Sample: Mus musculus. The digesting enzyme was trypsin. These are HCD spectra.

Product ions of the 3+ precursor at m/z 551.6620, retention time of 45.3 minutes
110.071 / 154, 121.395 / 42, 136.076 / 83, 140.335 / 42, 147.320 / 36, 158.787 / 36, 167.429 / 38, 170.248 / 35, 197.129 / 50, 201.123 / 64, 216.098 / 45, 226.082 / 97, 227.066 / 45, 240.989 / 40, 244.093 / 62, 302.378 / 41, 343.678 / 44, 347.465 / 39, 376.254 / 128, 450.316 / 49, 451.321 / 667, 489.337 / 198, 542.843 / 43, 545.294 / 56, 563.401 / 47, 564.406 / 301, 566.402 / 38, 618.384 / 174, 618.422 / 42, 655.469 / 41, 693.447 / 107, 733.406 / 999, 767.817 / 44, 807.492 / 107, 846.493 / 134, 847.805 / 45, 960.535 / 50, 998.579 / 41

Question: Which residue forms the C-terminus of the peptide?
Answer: Lysine, written K.

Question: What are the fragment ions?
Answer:
216.098 → internal NE-CO
226.082 → internal NE-H2O
244.093 → internal NE
376.254 → b1+
451.321 → y1+
489.337 → b2+
564.406 → y2+
618.384 → b3+
693.447 → y3+
733.406 → b4+
807.492 → y4+
846.493 → b5+
960.535 → b6+

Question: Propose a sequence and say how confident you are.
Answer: [TMTpro]-ALEDINELK[TMTpro]
Match probability: 99%